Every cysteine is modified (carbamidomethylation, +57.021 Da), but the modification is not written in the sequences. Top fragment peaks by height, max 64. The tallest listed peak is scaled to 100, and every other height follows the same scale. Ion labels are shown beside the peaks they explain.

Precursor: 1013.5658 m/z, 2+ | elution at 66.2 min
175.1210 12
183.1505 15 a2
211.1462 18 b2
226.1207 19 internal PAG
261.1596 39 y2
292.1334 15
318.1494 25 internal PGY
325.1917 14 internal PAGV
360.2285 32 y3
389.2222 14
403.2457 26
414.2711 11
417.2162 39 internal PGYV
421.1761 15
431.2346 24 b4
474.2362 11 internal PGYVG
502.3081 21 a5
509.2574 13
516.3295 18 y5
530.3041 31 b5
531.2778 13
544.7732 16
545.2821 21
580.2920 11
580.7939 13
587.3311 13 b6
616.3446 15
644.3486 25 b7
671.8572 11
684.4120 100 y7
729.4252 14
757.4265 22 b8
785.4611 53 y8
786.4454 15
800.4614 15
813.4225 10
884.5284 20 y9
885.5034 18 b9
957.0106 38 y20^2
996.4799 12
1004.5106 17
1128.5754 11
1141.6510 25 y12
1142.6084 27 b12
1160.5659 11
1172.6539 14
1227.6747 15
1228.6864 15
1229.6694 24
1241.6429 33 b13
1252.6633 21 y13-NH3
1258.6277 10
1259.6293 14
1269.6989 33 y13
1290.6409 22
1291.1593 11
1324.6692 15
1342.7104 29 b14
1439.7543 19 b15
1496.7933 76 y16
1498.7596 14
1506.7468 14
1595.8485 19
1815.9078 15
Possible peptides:
1) LPGYVGGIQEGAVTPAGVVNK [confident]
Modifications: none | Calculated mass: 2025.0895 Da | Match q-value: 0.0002 | Protein match: 7-dehydrocholesterol reductase (DHCR7, Q9UBM7) | Position in protein: 122-142 | Taxon: Homo sapiens | Peptide ends: one end was not made by the enzyme | Stretches of unproven order: G3-Y4, E10-A12, G17-V18, N20-K21

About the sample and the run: Source species: Homo sapiens. Sample details: strain: HK-2; material: cells. Proteins were proteolysed with trypsin. These are HCD spectra acquired on Q Exactive.